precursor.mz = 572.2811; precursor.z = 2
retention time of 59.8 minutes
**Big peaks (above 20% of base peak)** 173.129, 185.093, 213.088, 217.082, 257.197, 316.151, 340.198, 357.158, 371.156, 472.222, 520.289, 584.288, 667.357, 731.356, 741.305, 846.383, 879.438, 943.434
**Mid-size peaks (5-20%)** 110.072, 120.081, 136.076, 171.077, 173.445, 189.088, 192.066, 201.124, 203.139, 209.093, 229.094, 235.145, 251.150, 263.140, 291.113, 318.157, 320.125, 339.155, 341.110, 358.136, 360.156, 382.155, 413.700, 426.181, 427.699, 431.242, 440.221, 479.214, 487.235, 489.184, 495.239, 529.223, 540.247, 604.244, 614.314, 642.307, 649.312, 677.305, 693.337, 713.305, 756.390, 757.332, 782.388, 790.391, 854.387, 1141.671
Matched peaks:
- imm H, 110.07
- imm F, 120.08
- a(2), 173.13
- b(2), 201.12
- y(2), 203.14
- y(3), 340.20
- int PDF, 360.16
- int PM[Oxidation]H, 382.16
- y(8)-CH4SO++, 440.22
- y(8)++, 472.22
- y(4), 487.24
- int PM[Oxidation]HL, 495.24
- y(5)-CH4SO, 520.29
- int FPM[Oxidation]H, 529.22
- y(5), 584.29
- int PDFPM[Oxidation], 604.24
- y(6)-CH4SO, 667.36
- y(6), 731.36
- int PDFPM[Oxidation]H, 741.31
- y(7)-CH4SO, 782.39
- y(7), 846.38
- y(8)-CH4SO, 879.44
- y(8), 943.43
Match: SIPDFPM[Oxidation]HLA
Assignment confidence: 99%
Molecular formula: C52H78N12O15S
Precursor mass error: +4.0 ppm
Backbone bonds with an ion: 7 of 9
Protein: Peroxisome proliferator-activated receptor gamma coactivator-related protein 1 (PPRC1, Q5VV67)
Observed mass: 1142.548 Da
Order taken from the database: S1-I2, L9-A10

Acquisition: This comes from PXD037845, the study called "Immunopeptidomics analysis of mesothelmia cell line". Species of origin: Homo sapiens. Peptides analyzed as is, no protease digest. The instrument was Orbitrap Fusion.